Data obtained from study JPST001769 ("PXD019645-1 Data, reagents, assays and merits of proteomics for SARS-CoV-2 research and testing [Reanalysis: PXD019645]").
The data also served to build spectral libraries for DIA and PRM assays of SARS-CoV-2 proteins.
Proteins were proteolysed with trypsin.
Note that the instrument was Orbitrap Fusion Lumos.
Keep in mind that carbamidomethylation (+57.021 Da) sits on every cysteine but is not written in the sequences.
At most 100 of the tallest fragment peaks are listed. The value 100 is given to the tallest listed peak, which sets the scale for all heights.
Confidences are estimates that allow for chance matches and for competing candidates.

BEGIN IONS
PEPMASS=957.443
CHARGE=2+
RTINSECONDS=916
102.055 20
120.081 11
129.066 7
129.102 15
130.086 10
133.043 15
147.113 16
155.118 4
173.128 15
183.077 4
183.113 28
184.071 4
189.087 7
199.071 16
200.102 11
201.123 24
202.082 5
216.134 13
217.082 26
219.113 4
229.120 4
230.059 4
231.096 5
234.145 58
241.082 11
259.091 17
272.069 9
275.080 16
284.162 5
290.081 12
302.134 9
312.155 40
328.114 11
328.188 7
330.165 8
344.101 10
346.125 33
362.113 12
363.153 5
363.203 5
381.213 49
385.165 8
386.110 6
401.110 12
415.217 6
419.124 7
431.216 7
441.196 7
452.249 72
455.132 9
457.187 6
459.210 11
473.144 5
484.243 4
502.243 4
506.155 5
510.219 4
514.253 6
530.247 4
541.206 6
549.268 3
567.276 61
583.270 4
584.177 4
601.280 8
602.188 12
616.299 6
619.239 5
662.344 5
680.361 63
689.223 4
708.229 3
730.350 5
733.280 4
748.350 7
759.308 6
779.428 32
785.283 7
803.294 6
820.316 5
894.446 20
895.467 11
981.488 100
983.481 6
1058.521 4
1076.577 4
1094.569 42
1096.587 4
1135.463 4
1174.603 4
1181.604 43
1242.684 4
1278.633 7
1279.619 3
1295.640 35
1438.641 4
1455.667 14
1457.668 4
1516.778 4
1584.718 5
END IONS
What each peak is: 147.113 is y1+; 234.145 is y2+; 381.213 is y3+; 452.249 is y4+; 567.276 is y5+; 680.361 is y6+; 779.428 is y7+; 894.446 is y8+; 981.488 is y9+; 1094.569 is y10+; 1181.604 is y11+; 1295.640 is y12+; 1455.667 is y13+; 1584.718 is y14+; 201.123 is b2+; 330.165 is b3+; 459.210 is b4+; 619.239 is b5+; 733.280 is b6+; 820.316 is b7+; 1135.463 is b10+; 129.102 is y1-H2O+; 130.086 is y1-NH3+; 216.134 is y2-H2O+; 363.203 is y3-H2O+; 549.268 is y5-H2O+; 662.344 is y6-H2O+; 1278.633 is y12-NH3+; 1438.641 is y13-NH3+; 183.113 is b2-H2O+; 312.155 is b3-H2O+; 441.196 is b4-H2O+; 803.294 is b7-NH3+; 173.128 is a2+; 431.216 is a4+; 184.071 is internal-NS-H2O; 189.087 is internal-SE-CO; 199.071 is internal-SE-H2O; 202.082 is internal-NS; 217.082 is internal-SE; 219.113 is internal-AF; 229.120 is internal-LD; 231.096 is internal-EE-CO; 241.082 is internal-EE-H2O; 259.091 is internal-EE; 272.069 is internal-EC-H2O; 275.080 is internal-CN; 290.081 is internal-EC; 302.134 is internal-SDV; 328.114 is internal-SEE-H2O; 328.188 is internal-DVL; 344.101 is internal-CNS-H2O; 346.125 is internal-SEE; 362.113 is internal-CNS; 401.110 is internal-EEC-H2O; 415.217 is internal-LSDV; 419.124 is internal-EEC; 506.155 is internal-SEEC; 102.055 is imm. E; 120.081 is imm. F; 133.043 is imm. C(cam)
Leading candidate: LSEECNSLSDVLDAFSK
Posterior probability: 0.99
Modifications: only the fixed ones
Calculated mass: 1912.8724 Da
Residues the ladder does not order: L1-S2